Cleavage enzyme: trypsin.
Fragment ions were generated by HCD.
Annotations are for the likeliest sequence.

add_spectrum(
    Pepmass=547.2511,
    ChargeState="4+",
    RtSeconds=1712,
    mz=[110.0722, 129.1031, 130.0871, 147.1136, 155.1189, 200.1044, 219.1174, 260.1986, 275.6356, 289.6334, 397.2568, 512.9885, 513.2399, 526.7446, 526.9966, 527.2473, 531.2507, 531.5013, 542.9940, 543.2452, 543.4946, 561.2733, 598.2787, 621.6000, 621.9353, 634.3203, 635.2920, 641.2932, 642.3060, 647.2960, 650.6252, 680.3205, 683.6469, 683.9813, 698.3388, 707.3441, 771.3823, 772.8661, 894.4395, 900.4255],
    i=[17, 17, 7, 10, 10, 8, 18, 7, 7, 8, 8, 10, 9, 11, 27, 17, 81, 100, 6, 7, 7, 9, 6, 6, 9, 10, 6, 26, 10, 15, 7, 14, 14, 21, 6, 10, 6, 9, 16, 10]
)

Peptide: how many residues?
Residues: 17.

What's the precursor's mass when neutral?
Neutral mass = 4 × (m/z − 1.00728) = 2184.975 Da.

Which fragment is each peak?
y1 +K 147.1136, y2 +L 260.1986, y3 +H 397.2568, y6 +NME 771.3823, y7 +E 900.4255, y11++ 707.3441, y12++ +M 772.8661, y13+++ +H 561.2733, y15+++ +EE 647.2960, y16+++ +V 680.3205, y1-H2O 129.1031, y1-NH3 130.0871, y10-NH3++ 634.3203, y11-H2O++ 698.3388, a2 219.1174, precursor-CH4SO++++ 531.2507, precursor-NH3++++ 542.9940, imm. H 110.0722, precursor-CH4SO++++ iso1 531.5013, precursor-NH3++++ iso1 543.2452, precursor-NH3++++ iso2 543.4946

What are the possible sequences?
#1 M[+15.9949]VEEHMEQQKENMEHLK: 90%
#2 MVEEHM[+15.9949]EQQKENMEHLK: 5%

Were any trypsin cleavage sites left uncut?
No cut occurred after K10, so the count is 1.

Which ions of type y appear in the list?
y1, y2, y3, y6, y7, y11, y12, y13, y15 and y16.

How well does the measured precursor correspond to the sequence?
Theory gives m/z 547.2473; the error is then +6.9 ppm.

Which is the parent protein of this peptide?
Structural maintenance of chromosomes protein 6 (SMC6, Q96SB8), residues 754 to 770.